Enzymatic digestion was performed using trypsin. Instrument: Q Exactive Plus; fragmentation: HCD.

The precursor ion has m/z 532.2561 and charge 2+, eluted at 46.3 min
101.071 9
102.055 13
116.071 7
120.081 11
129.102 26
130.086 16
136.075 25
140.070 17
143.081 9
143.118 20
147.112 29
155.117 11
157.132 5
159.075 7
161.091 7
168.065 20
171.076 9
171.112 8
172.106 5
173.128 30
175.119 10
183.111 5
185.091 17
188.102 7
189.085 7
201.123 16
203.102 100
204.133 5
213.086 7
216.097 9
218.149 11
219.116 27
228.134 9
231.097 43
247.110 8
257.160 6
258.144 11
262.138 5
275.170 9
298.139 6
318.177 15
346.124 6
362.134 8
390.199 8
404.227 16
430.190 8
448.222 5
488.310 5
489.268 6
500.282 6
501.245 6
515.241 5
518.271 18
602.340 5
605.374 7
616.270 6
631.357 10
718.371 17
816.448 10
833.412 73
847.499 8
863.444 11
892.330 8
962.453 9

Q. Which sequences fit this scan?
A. TEDSLNWAK
Estimated probability: 0.99
Lower-ranked matches: -

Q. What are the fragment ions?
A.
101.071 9 none
102.055 13 immonium E
116.071 7 none
120.081 11 none
129.102 26 y1-H2O
130.086 16 y1-NH3
136.075 25 none
140.070 17 none
143.081 9 none
143.118 20 none
147.112 29 y1
155.117 11 none
157.132 5 none
159.075 7 none
161.091 7 none
168.065 20 none
171.076 9 none
171.112 8 none
172.106 5 none
173.128 30 none
175.119 10 none
183.111 5 none
185.091 17 none
188.102 7 none
189.085 7 none
201.123 16 y2-NH3
203.102 100 a2
204.133 5 none
213.086 7 b2-H2O
216.097 9 none
218.149 11 y2
219.116 27 none
228.134 9 int LN
231.097 43 b2
247.110 8 none
257.160 6 none
258.144 11 none
262.138 5 none
275.170 9 none
298.139 6 none
318.177 15 none
346.124 6 b3
362.134 8 none
390.199 8 none
404.227 16 y3
430.190 8 int DSLN
448.222 5 none
488.310 5 none
489.268 6 none
500.282 6 none
501.245 6 y4-NH3
515.241 5 none
518.271 18 y4
602.340 5 none
605.374 7 none
616.270 6 none
631.357 10 y5
718.371 17 none
816.448 10 none
833.412 73 y7
847.499 8 none
863.444 11 none
892.330 8 none
962.453 9 y8